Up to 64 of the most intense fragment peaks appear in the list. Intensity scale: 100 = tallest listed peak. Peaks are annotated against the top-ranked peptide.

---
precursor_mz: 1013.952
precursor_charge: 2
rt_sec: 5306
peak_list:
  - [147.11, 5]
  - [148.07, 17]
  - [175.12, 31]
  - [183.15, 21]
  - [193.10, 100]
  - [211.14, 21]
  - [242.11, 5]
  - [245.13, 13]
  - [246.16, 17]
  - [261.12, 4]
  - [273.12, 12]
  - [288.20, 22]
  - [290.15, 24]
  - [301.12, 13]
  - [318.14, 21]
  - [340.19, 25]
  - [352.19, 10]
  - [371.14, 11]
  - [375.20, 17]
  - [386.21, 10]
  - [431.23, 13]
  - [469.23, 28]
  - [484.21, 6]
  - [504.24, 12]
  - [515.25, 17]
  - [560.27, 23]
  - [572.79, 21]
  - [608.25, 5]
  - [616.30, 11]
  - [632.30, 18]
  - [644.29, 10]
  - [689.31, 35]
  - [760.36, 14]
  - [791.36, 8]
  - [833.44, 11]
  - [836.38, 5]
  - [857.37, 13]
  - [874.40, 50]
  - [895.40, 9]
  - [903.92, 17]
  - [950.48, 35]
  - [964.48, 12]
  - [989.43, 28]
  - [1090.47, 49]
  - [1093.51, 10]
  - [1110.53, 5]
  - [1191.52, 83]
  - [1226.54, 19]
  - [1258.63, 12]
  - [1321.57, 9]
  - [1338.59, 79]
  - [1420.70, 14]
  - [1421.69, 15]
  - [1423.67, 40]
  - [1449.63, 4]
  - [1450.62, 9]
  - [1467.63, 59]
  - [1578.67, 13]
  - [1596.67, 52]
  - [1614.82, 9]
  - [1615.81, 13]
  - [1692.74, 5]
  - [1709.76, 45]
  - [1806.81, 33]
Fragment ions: 175.12 (y1 +R), 246.16 (y2 +A), 375.20 (y3 +E), 504.24 (y4 +E), 632.30 (y5 +Q), 760.36 (y6 +Q), 874.40 (y7 +N), 989.43 (y8 +D), 1090.47 (y9 +T), 1191.52 (y10 +T), 1338.59 (y11 +F), 1467.63 (y12 +E), 1596.67 (y13 +E), 1709.76 (y14 +L), 1806.81 (y15 +P), 903.92 (y15 2+), 318.14 (b2 +[+57.0215]-YP), 431.23 (b3 +L), 560.27 (b4 +E), 689.31 (b5 +E), 836.38 (b6 +F), 857.37 (y7-NH3), 1321.57 (y11-NH3), 1449.63 (y12-H2O), 1578.67 (y13-H2O), 1692.74 (y14-NH3), 895.40 (y15-NH3 2+), 193.10 (a1), 290.15 (a2), 183.15 (PL-CO internal), 211.14 (PL internal), 340.19 (PLE internal), 469.23 (PLEE internal), 616.30 (PLEEF internal)
Possible peptides:
- [+57.0215]-YPLEEFTTDNQQEEAR, probability 85%
- other, probability 15%
Molecular formula: C86H127N23O34; Calculated mass: 2025.8916 Da; Explained intensity: 71%; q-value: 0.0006; Precursor neutral mass: 2025.889 Da

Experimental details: Organism(s): Mus musculus. The sample: genotype: wild type. The proteins had been digested by trypsin. Instrument = Q Exactive Plus; fragmentation = HCD.